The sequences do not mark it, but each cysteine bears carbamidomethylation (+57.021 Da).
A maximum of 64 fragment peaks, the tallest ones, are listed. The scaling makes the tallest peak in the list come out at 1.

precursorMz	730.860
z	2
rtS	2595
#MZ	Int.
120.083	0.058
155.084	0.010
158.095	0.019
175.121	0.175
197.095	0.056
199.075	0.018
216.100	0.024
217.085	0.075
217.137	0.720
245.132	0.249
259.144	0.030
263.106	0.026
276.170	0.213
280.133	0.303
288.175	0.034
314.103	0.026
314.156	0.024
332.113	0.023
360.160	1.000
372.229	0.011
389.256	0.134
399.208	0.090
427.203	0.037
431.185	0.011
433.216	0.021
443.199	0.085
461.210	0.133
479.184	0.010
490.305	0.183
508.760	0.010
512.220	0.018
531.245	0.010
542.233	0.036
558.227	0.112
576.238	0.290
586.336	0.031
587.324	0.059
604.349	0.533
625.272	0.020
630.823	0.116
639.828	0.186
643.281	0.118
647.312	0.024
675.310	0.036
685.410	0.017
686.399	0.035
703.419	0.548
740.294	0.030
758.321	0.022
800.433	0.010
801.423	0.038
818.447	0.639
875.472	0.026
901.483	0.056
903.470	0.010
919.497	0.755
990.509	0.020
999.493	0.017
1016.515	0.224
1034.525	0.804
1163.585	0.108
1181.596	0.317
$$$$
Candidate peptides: {"[-17.0265]-QAPFDTDVNTLTR": 0.99}
Elemental formula: C63H97N17O23
Source protein: Fructose-1,6-bisphosphatase 1 (FBP1, P09467)
Residues: 4-16
Taxon: Homo sapiens
Neutral mass: 1459.705 Da
Fragment assignments: Imm-F at 120.083 | a2 at 155.084 | y1-NH3 at 158.095 | y1 at 175.121 | int(DT-H2O) at 199.075 | int(NT) at 216.100 | int(DT) at 217.085 | int(PF-CO) at 217.137 | int(PF) at 245.132 | y2-NH3 at 259.144 | b3-NH3 at 263.106 | y2 at 276.170 | b3 at 280.133 | int(DTD-H2O) at 314.103 | int(DTD) at 332.113 | int(PFD) at 360.160 | y3-NH3 at 372.229 | y3 at 389.256 | a4 at 399.208 | b4 at 427.203 | int(DTDV) at 431.185 | int(PFDT) at 461.210 | int(FDTD) at 479.184 | y4 at 490.305 | y9-H2O^2 at 508.760 | b5 at 542.233 | int(PFDTD) at 576.238 | y5-H2O at 586.336 | y5-NH3 at 587.324 | y5 at 604.349 | b6-H2O at 625.272 | y11-H2O^2 at 630.823 | y11^2 at 639.828 | b6 at 643.281 | int(PFDTDV) at 675.310 | y6-H2O at 685.410 | y6-NH3 at 686.399 | y6 at 703.419 | b7-H2O at 740.294 | y7-H2O at 800.433 | y7-NH3 at 801.423 | y7 at 818.447 | y8-H2O at 901.483 | y8 at 919.497 | y9-H2O at 1016.515 | y9 at 1034.525 | y10-H2O at 1163.585 | y10 at 1181.596

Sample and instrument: The sample is from Homo sapiens. Fragment ions were generated by HCD.